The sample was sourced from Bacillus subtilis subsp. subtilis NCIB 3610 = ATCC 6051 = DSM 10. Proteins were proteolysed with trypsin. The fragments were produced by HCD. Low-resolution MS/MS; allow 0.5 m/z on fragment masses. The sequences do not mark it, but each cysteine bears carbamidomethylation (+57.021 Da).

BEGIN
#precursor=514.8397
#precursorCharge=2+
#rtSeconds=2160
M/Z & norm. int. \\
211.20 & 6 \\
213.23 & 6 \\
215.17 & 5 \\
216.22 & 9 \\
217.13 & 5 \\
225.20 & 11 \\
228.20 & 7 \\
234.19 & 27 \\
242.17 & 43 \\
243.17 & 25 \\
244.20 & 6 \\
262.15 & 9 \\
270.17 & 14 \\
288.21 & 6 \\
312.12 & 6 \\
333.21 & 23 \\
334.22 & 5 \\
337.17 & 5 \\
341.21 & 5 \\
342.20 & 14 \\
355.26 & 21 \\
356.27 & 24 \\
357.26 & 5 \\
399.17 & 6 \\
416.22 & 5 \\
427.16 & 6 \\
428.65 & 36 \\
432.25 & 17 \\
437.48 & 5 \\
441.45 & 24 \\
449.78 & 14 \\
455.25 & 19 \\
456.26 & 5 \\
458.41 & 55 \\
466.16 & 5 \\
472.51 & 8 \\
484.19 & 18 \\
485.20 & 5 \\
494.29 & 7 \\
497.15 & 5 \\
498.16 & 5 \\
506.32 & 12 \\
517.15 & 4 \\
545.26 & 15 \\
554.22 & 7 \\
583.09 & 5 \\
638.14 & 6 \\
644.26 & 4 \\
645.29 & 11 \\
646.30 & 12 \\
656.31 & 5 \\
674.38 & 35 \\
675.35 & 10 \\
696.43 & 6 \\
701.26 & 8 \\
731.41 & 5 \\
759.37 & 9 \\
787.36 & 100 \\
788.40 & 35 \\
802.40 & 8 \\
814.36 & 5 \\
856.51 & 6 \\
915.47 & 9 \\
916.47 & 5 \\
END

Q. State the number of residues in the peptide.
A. 9 residues.

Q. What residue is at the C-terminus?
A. Lysine, written K.

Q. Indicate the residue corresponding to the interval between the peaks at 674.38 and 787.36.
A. The observed gap, 112.98, agrees with the residue mass of leucine or isoleucine (L/I), 113.08.

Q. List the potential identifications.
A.
* LKIEIVVSK (prob. 99%)

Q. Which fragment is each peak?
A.
* 225.20 = b2-NH3
* 234.19 = y2
* 242.17 = b2
* 333.21 = y3
* 337.17 = b3-H2O
* 355.26 = b3
* 432.25 = y4
* 458.41 = y8 2+
* 466.16 = b4-H2O
* 484.19 = b4
* 485.20 = b4 isotope
* 545.26 = y5
* 656.31 = y6-H2O
* 674.38 = y6
* 675.35 = y6 isotope
* 696.43 = b6
* 787.36 = y7
* 788.40 = y7 isotope
* 915.47 = y8
* 916.47 = y8 isotope

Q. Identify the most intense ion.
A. m/z 787.36 = y7; the last 7 residues (IEIVVSK), charge 1+.

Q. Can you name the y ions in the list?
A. y2, y3, y4, y5, y6, y7 and y8.

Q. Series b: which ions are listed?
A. b2, b3, b4 and b6.